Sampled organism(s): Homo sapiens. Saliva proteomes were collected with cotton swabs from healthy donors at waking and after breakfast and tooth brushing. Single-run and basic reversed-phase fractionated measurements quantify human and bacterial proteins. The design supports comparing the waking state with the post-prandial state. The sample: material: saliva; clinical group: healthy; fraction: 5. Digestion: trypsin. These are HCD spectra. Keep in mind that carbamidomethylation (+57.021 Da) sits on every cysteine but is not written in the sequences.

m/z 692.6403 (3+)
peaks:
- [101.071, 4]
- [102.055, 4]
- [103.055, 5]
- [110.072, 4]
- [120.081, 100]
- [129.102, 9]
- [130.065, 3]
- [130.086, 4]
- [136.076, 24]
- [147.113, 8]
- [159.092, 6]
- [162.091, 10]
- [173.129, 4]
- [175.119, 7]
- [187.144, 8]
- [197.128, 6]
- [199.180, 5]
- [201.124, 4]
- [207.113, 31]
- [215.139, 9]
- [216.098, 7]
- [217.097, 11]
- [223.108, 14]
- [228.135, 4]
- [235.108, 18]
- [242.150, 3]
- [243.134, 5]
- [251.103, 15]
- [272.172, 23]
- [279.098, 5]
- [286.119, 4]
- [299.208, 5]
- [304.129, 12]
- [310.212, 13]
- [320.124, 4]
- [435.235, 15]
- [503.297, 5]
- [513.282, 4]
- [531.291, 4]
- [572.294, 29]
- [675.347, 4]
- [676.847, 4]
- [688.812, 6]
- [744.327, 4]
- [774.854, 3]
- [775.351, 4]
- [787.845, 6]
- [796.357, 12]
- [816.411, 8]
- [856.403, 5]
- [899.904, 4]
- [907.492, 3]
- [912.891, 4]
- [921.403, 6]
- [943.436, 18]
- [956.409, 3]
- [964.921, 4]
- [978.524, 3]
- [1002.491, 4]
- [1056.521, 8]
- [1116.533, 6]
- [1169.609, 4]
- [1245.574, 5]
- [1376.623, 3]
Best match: FSSYSQMENWSR[Deamidated]HYPR
Match probability: 95%
Lower-ranked matches: FSSYSQMEN[Deamidated]WSRHYPR, probability 5%
Theoretical neutral mass: 2074.8956 Da
Precursor error: +1.7 ppm
Bonds covered: 12 of 15
Species: Homo sapiens
Fragment ions, taking the likeliest candidate: {"y1": 175.119, "y2": 272.172, "y3": 435.235, "y4": 572.294, "y6": 816.411, "y7": 1002.491, "y8": 1116.533, "y9": 1245.574, "y10": 1376.623, "y10^2": 688.812, "y12^2": 796.357, "y14^2": 921.403, "y15^2": 964.921, "b2": 235.108, "y11-17^2": 744.327, "y12-17^2": 787.845, "y14-17^2": 912.891, "y15-17^2": 956.409, "b2-18": 217.097, "b3-18": 304.129, "a2": 207.113, "SQ internal": 216.098, "SY-28 internal": 223.108, "SY internal": 251.103, "imm Q": 101.071, "imm E": 102.055, "imm H": 110.072, "imm F": 120.081, "imm Y": 136.076, "imm W": 159.092}
Probable second peptide in the scan: ITLISSEGYVSSK [z=2] - y1 147.113, b2 215.139, y8 856.403, y9 943.436, y10 1056.521, y11 1169.609